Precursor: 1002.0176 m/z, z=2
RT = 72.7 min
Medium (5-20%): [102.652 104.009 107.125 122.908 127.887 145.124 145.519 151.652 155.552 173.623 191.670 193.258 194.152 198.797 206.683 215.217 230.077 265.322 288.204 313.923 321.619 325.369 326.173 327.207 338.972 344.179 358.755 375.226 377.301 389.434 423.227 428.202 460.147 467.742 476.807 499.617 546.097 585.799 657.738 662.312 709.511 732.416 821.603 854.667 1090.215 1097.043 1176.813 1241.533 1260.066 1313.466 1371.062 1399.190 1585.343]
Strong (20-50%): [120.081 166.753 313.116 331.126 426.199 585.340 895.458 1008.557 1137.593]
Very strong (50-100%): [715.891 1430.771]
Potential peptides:
1. DNTLEPPVELYFPAQ(deam)LR (99%)
Mods: deamidation on Q15; Elemental formula: C92H139N21O29; Calculated monoisotopic mass: 2002.0048 Da; Precursor error: +7.9 ppm; Cleavages seen: 9 of 16; Protein: Muscular LMNA-interacting protein (MLIP, Q5VWP3); Observed mass: 2002.021 Da
Assigned peaks:
* 120.081 = F immonium
* 230.077 = b2
* 288.204 = y2
* 313.116 = b3-H2O
* 326.173 = internal PVE
* 331.126 = b3
* 423.227 = internal EPPV
* 426.199 = b4-H2O
* 585.340 = y5
* 715.891 = y12²⁺
* 732.416 = y6
* 895.458 = y7
* 1008.557 = y8
* 1137.593 = y9
* 1430.771 = y12

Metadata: The sample was prepared from Homo sapiens. The protein sample was treated with trypsin for digestion. Peptides were fragmented with HCD.